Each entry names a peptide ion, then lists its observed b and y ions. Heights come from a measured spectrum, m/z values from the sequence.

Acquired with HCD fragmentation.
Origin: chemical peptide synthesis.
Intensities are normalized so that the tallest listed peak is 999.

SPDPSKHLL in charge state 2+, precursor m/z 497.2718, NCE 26
pk 132.1019 20 "y_1"
pk 185.0921 280 "b_2"
pk 245.1860 240 "y_2"
pk 300.1190 739 "b_3"
pk 347.7159 280 "y_6++"
pk 375.1825 210 "b_7++"
pk 382.2449 130 "y_3"
pk 405.2294 350 "y_7++"
pk 431.7245 999 "b_8++"
pk 453.7558 559 "y_8++"
pk 484.2038 10 "b_5"
pk 510.3398 30 "y_4"
pk 597.3719 70 "y_5"
pk 612.2988 90 "b_6"
pk 694.4246 969 "y_6"
pk 749.3577 200 "b_7"
pk 809.4516 350 "y_7"
pk 862.4418 50 "b_8"
pk 906.5043 20 "y_8"

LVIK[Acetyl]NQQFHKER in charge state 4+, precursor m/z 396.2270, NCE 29
pk 175.1190 340 "y_1"
pk 213.1598 629 "b_2"
pk 248.6783 10 "b_4++"
pk 285.1613 380 "y_4++"
pk 304.1616 320 "y_2"
pk 305.6998 40 "b_5++"
pk 326.2438 60 "b_3"
pk 358.6956 220 "y_5++"
pk 419.5547 90 "y_9+++"
pk 422.7249 80 "y_6++"
pk 432.2565 509 "y_3"
pk 457.2494 210 "y_10+++"
pk 486.7541 90 "y_7++"
pk 496.3493 40 "b_4"
pk 543.7756 689 "y_8++"
pk 569.3154 440 "y_4"
pk 610.3923 10 "b_5"
pk 628.8284 999 "y_9++"
pk 685.3704 110 "y_10++"
pk 716.3839 310 "y_5"
pk 844.4424 150 "y_6"
pk 972.5010 50 "y_7"
pk 1086.5439 50 "y_8"

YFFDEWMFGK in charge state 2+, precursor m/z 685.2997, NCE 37
pk 147.1128 232 "y_1"
pk 204.1343 581 "y_2"
pk 311.1390 325 "b_2"
pk 351.2027 999 "y_3"
pk 482.2432 534 "y_4"
pk 668.3225 279 "y_5"
pk 797.3651 209 "y_6"
pk 912.3920 279 "y_7"
pk 1059.4604 302 "y_8"
pk 1206.5288 70 "y_9"

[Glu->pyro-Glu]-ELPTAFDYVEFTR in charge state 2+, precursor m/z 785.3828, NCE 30
pk 175.1190 120 "y_1"
pk 225.1234 10 "b_2"
pk 276.1666 130 "y_2"
pk 322.1761 70 "b_3"
pk 423.2238 420 "b_4"
pk 494.2609 280 "b_5"
pk 552.2776 370 "y_4"
pk 624.7984 10 "y_10++"
pk 641.3293 80 "b_6"
pk 651.3461 270 "y_5"
pk 673.3248 709 "y_11++"
pk 756.3563 60 "b_7"
pk 814.4094 400 "y_6"
pk 919.4196 30 "b_8"
pk 929.4363 889 "y_7"
pk 1018.4880 20 "b_9"
pk 1076.5048 999 "y_8"
pk 1147.5306 360 "b_10"
pk 1248.5895 150 "y_10"
pk 1345.6423 20 "y_11"

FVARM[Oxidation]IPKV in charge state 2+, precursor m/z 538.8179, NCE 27
pk 118.0863 20 "y_1"
pk 246.1812 50 "y_2"
pk 247.1441 110 "b_2"
pk 311.1625 20 "b_5++"
pk 343.2340 440 "y_3"
pk 367.7045 120 "b_6++"
pk 415.7495 30 "y_7++"
pk 416.2309 130 "b_7++"
pk 456.3181 20 "y_4"
pk 465.2837 50 "y_8++"
pk 474.2823 20 "b_4"
pk 480.2784 250 "b_8++"
pk 621.3177 70 "b_5"
pk 734.4018 999 "b_6"
pk 759.4545 20 "y_6"
pk 830.4917 140 "y_7"
pk 929.5601 10 "y_8"
pk 959.5495 20 "b_8"

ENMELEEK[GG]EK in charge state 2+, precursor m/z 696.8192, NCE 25
pk 147.1128 140 "y_1"
pk 244.0928 450 "b_2"
pk 276.1554 80 "y_2"
pk 375.1333 210 "b_3"
pk 504.1759 180 "b_4"
pk 518.2933 220 "y_3"
pk 575.2764 250 "y_8++"
pk 632.2979 140 "y_9++"
pk 647.3359 500 "y_4"
pk 776.3785 869 "y_5"
pk 889.4625 999 "y_6"
pk 1018.5051 649 "y_7"
pk 1149.5457 529 "y_8"
pk 1246.5256 80 "b_9"

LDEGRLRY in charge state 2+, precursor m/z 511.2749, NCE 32
pk 182.0812 190 "y_1"
pk 229.1183 90 "b_2"
pk 332.6981 250 "y_5++"
pk 338.1823 50 "y_2"
pk 397.2194 999 "y_6++"
pk 420.7379 100 "b_7++"
pk 451.2664 40 "y_3"
pk 454.7329 30 "y_7++"
pk 571.2834 20 "b_5"
pk 840.4686 40 "b_7"

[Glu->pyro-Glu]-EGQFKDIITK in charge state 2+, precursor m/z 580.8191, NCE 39
pk 147.1128 619 "y_1"
pk 169.0608 110 "b_2"
pk 248.1605 949 "y_2"
pk 297.1194 999 "b_3"
pk 344.1585 10 "b_6++"
pk 359.2289 10 "y_6++"
pk 361.2445 140 "y_3"
pk 432.7631 20 "y_7++"
pk 444.1878 110 "b_4"
pk 474.3286 70 "y_4"
pk 507.7664 10 "b_9++"
pk 572.2827 30 "b_5"
pk 589.3555 110 "y_5"
pk 687.3097 519 "b_6"
pk 717.4505 70 "y_6"
pk 800.3937 250 "b_7"
pk 864.5189 30 "y_7"
pk 913.4778 30 "b_8"

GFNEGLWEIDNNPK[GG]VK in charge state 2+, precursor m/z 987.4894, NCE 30
pk 147.1128 90 "y_1"
pk 205.0972 130 "b_2"
pk 246.1812 70 "y_2"
pk 319.1401 170 "b_3"
pk 448.1827 90 "b_4"
pk 488.3191 60 "y_3"
pk 505.2041 130 "b_5"
pk 585.3719 999 "y_4"
pk 618.2882 190 "b_6"
pk 678.8489 30 "y_10++"
pk 699.4148 180 "y_5"
pk 804.3675 110 "b_7"
pk 813.4577 310 "y_6"
pk 928.4847 639 "y_7"
pk 933.4101 100 "b_8"
pk 1041.5687 649 "y_8"
pk 1046.4941 40 "b_9"
pk 1170.6113 759 "y_9"
pk 1356.6907 769 "y_10"
pk 1469.7747 90 "y_11"
pk 1526.7961 180 "y_12"
pk 1655.8387 30 "y_13"

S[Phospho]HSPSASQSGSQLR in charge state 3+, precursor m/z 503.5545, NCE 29
pk 175.1190 70 "y_1"
pk 252.1505 10 "y_4++"
pk 288.2030 60 "y_2"
pk 305.0645 70 "b_2"
pk 324.1129 20 "b_6++"
pk 324.1772 20 "y_6++"
pk 367.6289 70 "b_7++"
pk 388.2065 20 "y_7++"
pk 392.0966 140 "b_3"
pk 416.2616 80 "y_3"
pk 431.6582 10 "b_8++"
pk 475.1742 20 "b_9++"
pk 560.3151 589 "y_5"
pk 576.1814 130 "b_5"
pk 647.2185 240 "b_6"
pk 647.3471 999 "y_6"
pk 734.2505 70 "b_7"
pk 775.4057 120 "y_7"

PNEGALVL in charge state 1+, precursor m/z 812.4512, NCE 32
pk 212.1030 669 "b_2"
pk 231.1703 30 "y_2"
pk 341.1456 899 "b_3"
pk 398.1670 390 "b_4"
pk 469.2041 979 "b_5"
pk 582.2882 999 "b_6"
pk 681.3566 250 "b_7"

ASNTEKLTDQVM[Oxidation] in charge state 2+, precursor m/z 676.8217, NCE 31
pk 159.0764 100 "b_2"
pk 166.0532 999 "y_1"
pk 265.1216 430 "y_2"
pk 374.1670 50 "b_4"
pk 393.1802 70 "y_3"
pk 480.7353 50 "b_9++"
pk 503.2096 50 "b_5"
pk 544.7646 50 "b_10++"
pk 631.3046 50 "b_6"
pk 744.3887 130 "b_7"
pk 845.4363 70 "b_8"
pk 850.4339 50 "y_7"
pk 960.4633 100 "b_9"
pk 979.4765 60 "y_8"
pk 1088.5219 120 "b_10"
pk 1187.5902 50 "b_11"

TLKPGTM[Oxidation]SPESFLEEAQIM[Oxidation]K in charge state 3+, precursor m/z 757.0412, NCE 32
pk 147.1128 220 "y_1"
pk 215.1390 390 "b_2"
pk 294.1482 629 "y_2"
pk 343.2340 230 "b_3"
pk 407.2323 440 "y_3"
pk 416.7153 50 "b_8++"
pk 432.7102 30 "y_7++"
pk 489.2522 50 "y_8++"
pk 529.7630 50 "b_10++"
pk 535.2908 230 "y_4"
pk 573.2790 90 "b_11++"
pk 606.3279 480 "y_5"
pk 646.8132 40 "b_12++"
pk 719.3502 130 "y_12++"
pk 735.3705 659 "y_6"
pk 745.3913 100 "b_7"
pk 832.4233 280 "b_8"
pk 864.4131 999 "y_7"
pk 931.9457 90 "b_17++"
pk 963.9448 130 "y_17++"
pk 977.4972 519 "y_8"
pk 1027.9923 60 "y_18++"
pk 1058.5187 150 "b_10"
pk 1124.5657 160 "y_9"
pk 1145.5507 150 "b_11"
pk 1211.5977 180 "y_10"
pk 1292.6191 170 "b_12"
pk 1340.6403 30 "y_11"
pk 1405.7031 50 "b_13"
pk 1437.6930 60 "y_12"

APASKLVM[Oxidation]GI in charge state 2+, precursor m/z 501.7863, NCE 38
pk 132.1019 210 "y_1"
pk 169.0972 999 "b_2"
pk 189.1234 400 "y_2"
pk 240.1343 110 "b_3"
pk 327.1663 40 "b_4"
pk 336.1588 430 "y_3"
pk 435.2272 180 "y_4"
pk 436.2390 20 "b_9++"
pk 455.2613 70 "b_5"
pk 466.2677 260 "y_9++"
pk 548.3112 70 "y_5"
pk 568.3453 210 "b_6"
pk 667.4138 90 "b_7"
pk 676.4062 130 "y_6"
pk 763.4382 470 "y_7"
pk 834.4753 629 "y_8"
pk 871.4706 30 "b_9"
pk 931.5281 70 "y_9"